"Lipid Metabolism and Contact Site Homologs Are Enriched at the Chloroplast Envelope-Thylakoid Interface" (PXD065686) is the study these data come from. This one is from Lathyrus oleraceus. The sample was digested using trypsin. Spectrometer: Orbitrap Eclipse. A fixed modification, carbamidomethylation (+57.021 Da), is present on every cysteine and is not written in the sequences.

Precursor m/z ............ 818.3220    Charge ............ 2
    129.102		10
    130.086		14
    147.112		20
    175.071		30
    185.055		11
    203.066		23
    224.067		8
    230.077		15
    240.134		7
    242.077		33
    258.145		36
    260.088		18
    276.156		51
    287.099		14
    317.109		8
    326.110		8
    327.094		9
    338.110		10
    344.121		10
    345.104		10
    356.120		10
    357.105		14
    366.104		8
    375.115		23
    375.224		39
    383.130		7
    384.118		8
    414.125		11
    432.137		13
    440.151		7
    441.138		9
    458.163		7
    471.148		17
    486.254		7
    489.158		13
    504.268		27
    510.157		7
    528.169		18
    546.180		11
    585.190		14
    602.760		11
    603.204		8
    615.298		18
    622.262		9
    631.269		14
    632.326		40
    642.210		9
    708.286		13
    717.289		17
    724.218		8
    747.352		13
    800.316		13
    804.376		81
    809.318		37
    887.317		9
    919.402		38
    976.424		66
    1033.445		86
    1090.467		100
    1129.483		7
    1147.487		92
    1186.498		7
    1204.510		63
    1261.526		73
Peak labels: 147.11: y1, 276.16: y2, 375.22: y3, 504.27: y4, 632.33: y5, 747.35: y6, 804.38: y7, 919.40: y8, 976.42: y9, 1033.45: y10, 1090.47: y11, 1147.49: y12, 1204.51: y13, 602.76: y13++, 1261.53: y14, 631.27: y14++, 717.29: y16++, 203.07: b2, 260.09: b3, 375.12: b4, 432.14: b5, 489.16: b6, 546.18: b7, 603.20: b8, 129.10: y1-H2O, 130.09: y1-NH3, 258.15: y2-H2O, 486.25: y4-H2O, 615.30: y5-NH3, 1129.48: y12-H2O, 1186.50: y13-H2O, 622.26: y14-H2O++, 708.29: y16-H2O++, 185.06: b2-H2O, 242.08: b3-H2O, 357.11: b4-H2O, 414.13: b5-H2O, 471.15: b6-H2O, 528.17: b7-H2O, 585.19: b8-H2O, 642.21: b9-H2O, 175.07: a2, 809.32: prec-H2O++, 230.08: internal GDG, 287.10: internal GDGG, 317.11: internal SGDG, 345.10: internal GDGD
Matches:
1) DSGDGGGGGGDGDQEVEK - 99%
Formula: C61H94N20O33; Calculated monoisotopic mass: 1634.6292 Da; Cleavages seen: 16 of 17; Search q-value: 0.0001; Protein: signal peptidase I (KIW84_070406, A0A9D4ZUE7); Position in protein: 86-103; Taxon: Pisum sativum; Neutral mass: 1634.629 Da